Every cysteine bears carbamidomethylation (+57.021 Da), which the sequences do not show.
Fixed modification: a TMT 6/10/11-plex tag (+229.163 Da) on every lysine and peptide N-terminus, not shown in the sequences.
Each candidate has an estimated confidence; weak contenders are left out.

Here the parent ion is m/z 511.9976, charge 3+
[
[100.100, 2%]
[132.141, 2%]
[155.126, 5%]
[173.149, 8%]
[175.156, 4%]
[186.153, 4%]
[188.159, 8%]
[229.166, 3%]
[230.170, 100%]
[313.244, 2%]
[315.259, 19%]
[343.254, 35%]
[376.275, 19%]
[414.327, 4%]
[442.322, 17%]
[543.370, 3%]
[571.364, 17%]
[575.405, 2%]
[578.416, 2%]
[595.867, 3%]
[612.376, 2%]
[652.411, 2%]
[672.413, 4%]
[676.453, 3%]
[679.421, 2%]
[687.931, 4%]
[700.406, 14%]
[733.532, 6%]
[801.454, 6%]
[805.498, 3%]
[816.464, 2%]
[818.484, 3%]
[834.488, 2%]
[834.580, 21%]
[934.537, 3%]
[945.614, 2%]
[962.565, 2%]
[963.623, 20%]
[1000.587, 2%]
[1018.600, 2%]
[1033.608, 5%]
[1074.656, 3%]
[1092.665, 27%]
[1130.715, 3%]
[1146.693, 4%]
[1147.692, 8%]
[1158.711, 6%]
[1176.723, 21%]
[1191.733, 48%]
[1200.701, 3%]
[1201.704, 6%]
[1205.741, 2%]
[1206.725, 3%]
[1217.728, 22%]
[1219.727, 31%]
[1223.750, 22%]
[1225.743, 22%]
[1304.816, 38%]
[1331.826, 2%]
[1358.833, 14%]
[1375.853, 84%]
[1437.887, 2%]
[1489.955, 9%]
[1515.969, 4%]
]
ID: LVEETKK
Conf.: near certain, 99%
Mods: only the fixed ones
Chemical formula: C61[13C]12H127N12[15N]3O19
Monoisotopic mass: 1532.9746 Da
Matched intensity: 50%
Bond coverage: 6 of 6
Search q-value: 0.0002
Precursor neutral mass: 1532.971 Da
Annotation: 230.170 whole tag; 315.259 a1; 343.254 b1; 376.275 y1; 414.327 a2; 442.322 b2; 543.370 a3; 571.364 b3; 672.413 a4; 700.406 b4; 733.532 y2; 801.454 b5; 834.580 y3; 945.614 y4-H2O; 963.623 y4; 1074.656 y5-H2O; 1092.665 y5; 1130.715 a6; 1158.711 b6; 1191.733 y6

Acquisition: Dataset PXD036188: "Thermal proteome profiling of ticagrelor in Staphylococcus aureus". The sample was sourced from Staphylococcus aureus. Cells or lysate treated with ticagrelor doses, heated across a temperature range; soluble protein collected, processed by modified SP3, trypsin-digested, TMT-labelled, analysed by shotgun LC-MS/MS on a Q Exactive Orbitrap. Sample conditions: tmt mix: ticagrelor doses and temperatures (2D thermal proteome profiling). Digested with trypsin. Mass spectrometer: Q Exactive.